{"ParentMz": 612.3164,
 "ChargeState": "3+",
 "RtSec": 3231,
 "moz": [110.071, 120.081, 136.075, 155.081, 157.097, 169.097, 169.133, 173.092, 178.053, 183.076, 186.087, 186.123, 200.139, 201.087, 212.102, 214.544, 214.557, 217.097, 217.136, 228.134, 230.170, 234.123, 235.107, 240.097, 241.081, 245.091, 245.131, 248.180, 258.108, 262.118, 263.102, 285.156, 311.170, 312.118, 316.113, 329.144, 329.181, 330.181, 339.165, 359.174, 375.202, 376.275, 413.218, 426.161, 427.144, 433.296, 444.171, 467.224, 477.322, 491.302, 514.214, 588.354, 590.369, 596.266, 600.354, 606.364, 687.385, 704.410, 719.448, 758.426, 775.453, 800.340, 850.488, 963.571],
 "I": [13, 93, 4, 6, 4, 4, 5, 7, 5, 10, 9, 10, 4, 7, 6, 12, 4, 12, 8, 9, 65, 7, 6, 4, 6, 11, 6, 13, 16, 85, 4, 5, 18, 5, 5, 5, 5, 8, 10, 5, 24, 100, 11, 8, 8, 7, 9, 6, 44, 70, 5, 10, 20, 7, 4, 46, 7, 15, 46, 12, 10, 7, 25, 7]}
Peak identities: {"y1": 376.275, "y2": 491.302, "y3": 590.369, "y4": 704.410, "y5": 775.453, "b2": 201.087, "b3": 258.108, "b8": 800.340, "y4-NH3": 687.385, "y5-NH3": 758.426, "b2-H2O": 183.076, "b3-H2O": 240.097, "b4-H2O": 339.165, "b5-H2O": 467.224, "b6-H2O": 596.266, "a2": 173.092, "int. AGV": 228.134, "int. GVQ": 285.156, "int. EAD": 316.113, "int. QEA": 329.144, "int. QEAD": 444.171, "imm(F)": 120.081, "tag ion": 230.170}
Potential peptides:
1. EAGVQEADFLANVDK[TMT6plex] | confident
Modified residues: a TMT 6/10/11-plex tag on K15
Formula: C77[13C]4H128N19[15N]O28
Backbone bonds with an ion: 8 of 14
Measured neutral mass: 1833.927 Da

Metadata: Enzyme: trypsin.